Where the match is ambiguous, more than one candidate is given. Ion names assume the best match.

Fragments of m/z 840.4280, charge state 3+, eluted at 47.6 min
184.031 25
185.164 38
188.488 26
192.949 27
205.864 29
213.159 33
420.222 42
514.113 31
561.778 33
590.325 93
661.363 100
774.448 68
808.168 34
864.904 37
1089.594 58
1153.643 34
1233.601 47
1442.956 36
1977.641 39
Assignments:
420.222: y4
590.325: y6 +GL
661.363: y7 +A
774.448: y8 +L
1089.594: y11 +SEV
864.904: b18-17^2
185.164: int(VL-28)
213.159: int(VL)
Rank 1: SDTSAGDRLGSAQALSEVLAGLGTSR [60%]

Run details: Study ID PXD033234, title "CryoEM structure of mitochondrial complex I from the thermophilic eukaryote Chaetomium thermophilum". Sample organism: Thermochaetoides thermophila. Recorded for this sample: material: purified mitochondrial complex I. Protease used: trypsin. Tandem mass spectra were obtained on Orbitrap Fusion Lumos by means of HCD fragmentation.